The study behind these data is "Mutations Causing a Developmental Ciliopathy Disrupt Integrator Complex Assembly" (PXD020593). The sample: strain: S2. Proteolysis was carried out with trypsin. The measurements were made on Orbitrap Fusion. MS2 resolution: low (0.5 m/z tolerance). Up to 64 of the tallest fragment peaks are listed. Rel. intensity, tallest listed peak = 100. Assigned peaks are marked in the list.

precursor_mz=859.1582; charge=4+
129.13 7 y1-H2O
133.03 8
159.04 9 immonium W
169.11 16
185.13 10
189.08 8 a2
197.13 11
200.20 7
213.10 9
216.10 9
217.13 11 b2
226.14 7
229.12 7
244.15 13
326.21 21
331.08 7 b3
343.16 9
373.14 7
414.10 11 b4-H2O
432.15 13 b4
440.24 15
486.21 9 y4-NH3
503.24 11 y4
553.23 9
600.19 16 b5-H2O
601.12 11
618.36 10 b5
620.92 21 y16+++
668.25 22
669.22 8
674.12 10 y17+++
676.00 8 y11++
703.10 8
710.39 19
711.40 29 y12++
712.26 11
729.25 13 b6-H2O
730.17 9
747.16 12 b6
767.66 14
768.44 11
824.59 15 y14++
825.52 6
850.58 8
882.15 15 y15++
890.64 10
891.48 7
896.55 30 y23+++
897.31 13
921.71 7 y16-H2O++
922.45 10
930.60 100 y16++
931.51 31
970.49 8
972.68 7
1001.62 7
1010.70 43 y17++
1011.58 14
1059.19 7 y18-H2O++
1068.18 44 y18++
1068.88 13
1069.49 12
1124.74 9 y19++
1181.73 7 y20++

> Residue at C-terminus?
The residue is lysine (K).

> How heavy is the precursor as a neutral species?
3432.604 Da, i.e. (m/z − 1.00728) × 4.

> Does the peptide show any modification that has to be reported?
Yes, the peptide bears carbamidomethylation on C13.

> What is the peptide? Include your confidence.
SENTWEPVENLDC[Carbamidomethyl]PDLIANFEESLKNNKK
Est. probability: 99%
Close rivals: none

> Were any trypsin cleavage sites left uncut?
2, namely after K25 and K28.

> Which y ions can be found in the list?
y4, y11, y12, y14, y15, y16, y17, y18, y19, y20 and y23.

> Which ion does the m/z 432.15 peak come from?
m/z 432.15 is b4: the first 4 residues (SENT), charge 1+.

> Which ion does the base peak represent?
m/z 930.60 corresponds to y16++, i.e. the last 16 residues (PDLIANFEESLKNNKK), charge 2+.